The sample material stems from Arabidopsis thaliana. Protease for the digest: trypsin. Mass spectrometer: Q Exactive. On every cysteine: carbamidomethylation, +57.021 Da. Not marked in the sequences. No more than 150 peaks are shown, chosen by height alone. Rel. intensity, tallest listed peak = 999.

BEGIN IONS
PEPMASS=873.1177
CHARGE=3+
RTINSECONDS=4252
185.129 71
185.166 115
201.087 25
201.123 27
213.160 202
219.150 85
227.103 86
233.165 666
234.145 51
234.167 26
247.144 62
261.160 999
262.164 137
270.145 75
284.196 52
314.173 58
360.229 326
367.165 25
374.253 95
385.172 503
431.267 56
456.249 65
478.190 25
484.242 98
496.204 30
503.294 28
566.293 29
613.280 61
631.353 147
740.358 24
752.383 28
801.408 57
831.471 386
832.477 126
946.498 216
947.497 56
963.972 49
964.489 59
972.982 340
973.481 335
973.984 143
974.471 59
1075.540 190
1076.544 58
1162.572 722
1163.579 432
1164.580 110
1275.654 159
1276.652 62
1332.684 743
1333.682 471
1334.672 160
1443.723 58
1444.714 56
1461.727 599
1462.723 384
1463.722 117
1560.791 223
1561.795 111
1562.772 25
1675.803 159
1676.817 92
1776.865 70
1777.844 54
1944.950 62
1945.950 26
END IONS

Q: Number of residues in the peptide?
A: 24 residues long.

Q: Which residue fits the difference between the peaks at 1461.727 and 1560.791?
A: The match is valine (V): gap 99.064, residue mass 99.068.

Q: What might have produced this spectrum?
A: IFVLAEPATDVEGLSEDSIQEAKR (confident)

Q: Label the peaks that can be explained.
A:
b2	261.160
y12	1332.684
y10	1162.572
a2	233.165
y13	1461.727
int PATD	385.172
y12 M+1	1333.682
y10 M+1	1163.579
y7	831.471
y13 M+1	1462.723
y18 2+	972.982
y18 2+ M+1	973.481
b3	360.229
y14	1560.791
y8	946.498
int VL	213.160
y9	1075.540
y15	1675.803
y11	1275.654
y5	631.353
y18 2+ M+2	973.984
b2 M+1	262.164
y7 M+1	832.477
y13 M+2	1463.722
int VL-CO	185.166
y14 M+1	1561.795
y10 M+2	1164.580
int PATDV	484.242
y3	374.253
y15 M+1	1676.817
int EP	227.103
int FV-CO	219.150
int PAT	270.145
int LA	185.129
y16	1776.865
int FV	247.144
y18	1944.950
y11 M+1	1276.652
int PATDVE	613.280
y9 M+1	1076.544
y13-H2O	1443.723
int LAE	314.173
int FVLA	431.267
y8 M+1	947.497
int VLA	284.196
y18-H2O 2+	963.972
y4	503.294
int LS	201.123
y18 M+1	1945.950
a2 M+1	234.167
int AE	201.087

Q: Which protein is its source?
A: Pleckstrin homology (PH) domain-containing protein (DL4605C, F4JNE2), residues 85 to 108; the same sequence is also encoded elsewhere (other genes: 4).

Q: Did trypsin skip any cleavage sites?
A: 1 missed: after K23.

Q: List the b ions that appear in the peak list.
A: b2 and b3.

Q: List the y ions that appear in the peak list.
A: y3, y4, y5, y7, y8, y9, y10, y11, y12, y13, y14, y15, y16 and y18.